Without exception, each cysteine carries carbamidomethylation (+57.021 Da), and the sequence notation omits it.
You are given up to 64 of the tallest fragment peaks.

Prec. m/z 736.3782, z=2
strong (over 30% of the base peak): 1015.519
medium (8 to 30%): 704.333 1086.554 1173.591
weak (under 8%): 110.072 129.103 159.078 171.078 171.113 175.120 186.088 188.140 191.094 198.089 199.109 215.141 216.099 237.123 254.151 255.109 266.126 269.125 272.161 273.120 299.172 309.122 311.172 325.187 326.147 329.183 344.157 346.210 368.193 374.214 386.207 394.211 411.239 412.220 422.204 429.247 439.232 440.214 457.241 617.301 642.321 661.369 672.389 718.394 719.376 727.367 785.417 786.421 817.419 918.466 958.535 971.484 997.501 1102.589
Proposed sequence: LGQSAPTLSGGEAQR 99%
PTMs: none; Share of listed intensity explained: 76%; Bond coverage: 10 of 14; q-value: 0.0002; Protein match: UvrABC system protein A (uvrA4, A0ABY3Z8P0); Protein's organism: Streptomyces rimosus; Residues the ladder does not order: L1-G2, G10-E12, A13-Q14
Explained peaks: 159.078 is int. SA, 171.113 is b2, 175.120 is y1, 186.088 is int. GQ, 198.089 is int. QS-H2O, 199.109 is int. PT, 215.141 is int. TL, 216.099 is int. QS, 255.109 is int. GQS-H2O, 273.120 is int. GQS, 299.172 is b3, 344.157 is y7-NH3++, 368.193 is b4-H2O, 374.214 is y3, 386.207 is b4, 429.247 is a5, 439.232 is b5-H2O, 440.214 is b5-NH3, 457.241 is b5, 617.301 is y6, 642.321 is y13-H2O++, 704.333 is y7, 727.367 is parent-H2O++, 817.419 is y8, 918.466 is y9, 997.501 is y10-H2O, 1015.519 is y10, 1086.554 is y11, 1173.591 is y12

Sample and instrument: This sample is of Streptomyces rimosus subsp. rimosus origin. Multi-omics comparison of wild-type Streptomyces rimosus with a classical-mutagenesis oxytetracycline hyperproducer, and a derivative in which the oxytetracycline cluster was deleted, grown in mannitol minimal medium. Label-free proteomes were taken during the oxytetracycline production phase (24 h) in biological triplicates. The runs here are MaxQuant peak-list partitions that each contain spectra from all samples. Conditions of this sample: material: cells. Proteins were digested with trypsin. Instrument of acquisition: Q Exactive HF. Processing: isotope clusters collapsed and converted to charge 1; other peaks left as measured.